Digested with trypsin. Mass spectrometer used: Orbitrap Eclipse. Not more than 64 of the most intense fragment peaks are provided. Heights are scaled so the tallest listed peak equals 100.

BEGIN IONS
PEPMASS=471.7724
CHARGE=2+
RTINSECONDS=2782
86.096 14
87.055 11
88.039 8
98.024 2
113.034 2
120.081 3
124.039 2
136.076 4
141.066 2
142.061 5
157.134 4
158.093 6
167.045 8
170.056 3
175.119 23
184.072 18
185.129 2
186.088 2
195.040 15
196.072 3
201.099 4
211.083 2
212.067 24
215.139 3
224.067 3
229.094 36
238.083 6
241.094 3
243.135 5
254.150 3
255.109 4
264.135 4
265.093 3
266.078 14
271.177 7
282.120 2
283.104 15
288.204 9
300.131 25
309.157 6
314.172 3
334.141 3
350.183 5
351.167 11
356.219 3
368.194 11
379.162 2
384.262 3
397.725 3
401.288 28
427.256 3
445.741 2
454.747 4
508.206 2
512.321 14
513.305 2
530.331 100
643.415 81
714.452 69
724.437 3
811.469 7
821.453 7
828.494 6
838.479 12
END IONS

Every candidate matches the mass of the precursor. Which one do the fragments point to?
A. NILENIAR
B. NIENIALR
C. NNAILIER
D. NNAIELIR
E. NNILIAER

Chosen: D (NNAIELIR).

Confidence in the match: 0.99
Peaks accounted for:
175.119,y1
288.204,y2
401.288,y3
530.331,y4
643.415,y5
714.452,y6
828.494,y7
229.094,b2
300.131,b3
158.093,y1-NH3
271.177,y2-NH3
384.262,y3-NH3
512.321,y4-H2O
513.305,y4-NH3
811.469,y7-NH3
211.083,b2-H2O
212.067,b2-NH3
282.120,b3-H2O
283.104,b3-NH3
87.055,a1
201.099,a2
157.134,internal-AI-CO
185.129,internal-AI
186.088,internal-NA
215.139,internal-IE-CO
243.135,internal-IE
314.172,internal-AIE
356.219,internal-IEL
427.256,internal-AIEL
86.096,Imm-L/I